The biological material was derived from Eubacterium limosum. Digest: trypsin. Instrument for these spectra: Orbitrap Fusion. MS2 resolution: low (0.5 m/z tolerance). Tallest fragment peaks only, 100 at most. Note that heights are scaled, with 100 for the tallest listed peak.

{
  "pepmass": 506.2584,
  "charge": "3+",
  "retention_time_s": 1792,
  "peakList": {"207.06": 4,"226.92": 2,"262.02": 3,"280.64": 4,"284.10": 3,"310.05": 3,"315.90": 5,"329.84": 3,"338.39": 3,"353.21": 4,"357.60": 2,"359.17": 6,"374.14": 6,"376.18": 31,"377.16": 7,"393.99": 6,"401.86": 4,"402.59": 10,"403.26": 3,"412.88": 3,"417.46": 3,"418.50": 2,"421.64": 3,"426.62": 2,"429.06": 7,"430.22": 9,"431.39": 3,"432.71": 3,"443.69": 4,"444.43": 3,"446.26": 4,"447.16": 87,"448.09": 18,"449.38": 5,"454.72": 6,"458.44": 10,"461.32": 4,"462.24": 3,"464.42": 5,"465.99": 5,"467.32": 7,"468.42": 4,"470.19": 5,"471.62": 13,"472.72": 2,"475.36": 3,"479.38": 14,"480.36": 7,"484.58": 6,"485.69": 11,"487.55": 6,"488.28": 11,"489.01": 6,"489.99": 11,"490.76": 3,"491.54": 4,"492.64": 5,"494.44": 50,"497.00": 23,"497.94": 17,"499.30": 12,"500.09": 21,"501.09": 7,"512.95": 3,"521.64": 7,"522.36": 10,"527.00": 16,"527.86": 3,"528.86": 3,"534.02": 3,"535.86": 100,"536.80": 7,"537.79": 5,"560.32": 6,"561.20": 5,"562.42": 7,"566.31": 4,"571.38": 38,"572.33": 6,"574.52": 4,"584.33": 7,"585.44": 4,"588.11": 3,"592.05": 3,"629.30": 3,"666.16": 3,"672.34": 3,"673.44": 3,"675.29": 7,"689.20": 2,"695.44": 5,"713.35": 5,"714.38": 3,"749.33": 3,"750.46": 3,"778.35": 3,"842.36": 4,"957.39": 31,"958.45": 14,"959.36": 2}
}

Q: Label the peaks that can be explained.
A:
- y2+, 262.02
- y3+, 376.18
- y3+ 13C, 377.16
- y7++, 402.59
- y4-NH3+, 430.22
- y4-NH3+ 13C, 431.39
- y4+, 447.16
- y4+ 13C, 448.09
- b8++, 479.38
- b9-H2O++, 527.00
- b9++, 535.86
- y5+, 560.32
- b10++, 571.38
- b5+, 584.33
- y6+, 675.29
- b6+, 713.35
- b6+ 13C, 714.38
- b7+, 842.36
- b8+, 957.39
- b8+ 13C, 958.45

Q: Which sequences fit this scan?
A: QLQTIEEDIANSR
Conf.: 0.99

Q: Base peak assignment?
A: For m/z 535.86, the assignment is b9++: the first 9 residues (QLQTIEEDI), charge 2+.